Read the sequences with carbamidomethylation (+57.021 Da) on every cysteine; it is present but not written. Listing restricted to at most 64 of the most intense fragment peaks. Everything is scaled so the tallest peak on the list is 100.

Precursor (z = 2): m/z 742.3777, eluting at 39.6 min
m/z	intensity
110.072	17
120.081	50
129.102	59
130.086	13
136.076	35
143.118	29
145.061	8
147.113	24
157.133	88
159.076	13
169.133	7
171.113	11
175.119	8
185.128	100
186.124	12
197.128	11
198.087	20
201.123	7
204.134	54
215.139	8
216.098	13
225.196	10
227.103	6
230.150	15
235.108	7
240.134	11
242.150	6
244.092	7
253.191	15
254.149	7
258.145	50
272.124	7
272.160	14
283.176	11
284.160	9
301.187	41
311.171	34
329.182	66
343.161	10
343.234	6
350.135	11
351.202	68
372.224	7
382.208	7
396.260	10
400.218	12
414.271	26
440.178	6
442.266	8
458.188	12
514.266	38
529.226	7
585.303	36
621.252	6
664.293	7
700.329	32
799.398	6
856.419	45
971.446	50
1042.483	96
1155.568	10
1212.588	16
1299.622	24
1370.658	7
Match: IASGIADGVDAYFGK (confidence 0.99)
Mods: none
Formula: C67H102N16O22
Explained intensity: 86%
Fragment ions:
185.128: b(2)
1042.483: y(10)
157.133: a(2)
351.202: y(3)
329.182: b(4)
129.102: y(1)-H2O
204.134: y(2)
258.145: SGI internal
120.081: Imm-F
971.446: y(9)
856.419: y(8)
301.187: a(4)
514.266: y(4)
585.303: y(5)
136.076: Imm-Y
311.171: b(4)-H2O
700.329: y(6)
143.118: GI-CO internal
414.271: a(5)
1299.622: y(13)
147.113: y(1)
198.087: ASG-H2O internal
1212.588: y(12)
272.160: b(3)
216.098: ASG internal
130.086: y(1)-NH3
159.076: AS internal
186.124: y(2)-H2O
240.134: SGI-H2O internal
171.113: GI internal
350.135: DAY internal
343.161: ADGV internal
1155.568: y(11)
145.061: SG internal
442.266: b(5)
254.149: b(3)-H2O
244.092: ADG internal
272.124: DGV internal
1370.658: y(14)
235.108: AY internal
242.150: GIA internal
799.398: y(7)

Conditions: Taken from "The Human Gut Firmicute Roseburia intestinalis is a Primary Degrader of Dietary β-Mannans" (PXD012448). The sample under study is from Roseburia intestinalis L1-82. The sample: strain: L1-82; genome: PRJNA30005; medium: YCFA with 0.5% glucose; time: mid-exponential phase. Proteins were proteolysed with trypsin. Fragmentation by HCD; spectra measured on Q Exactive.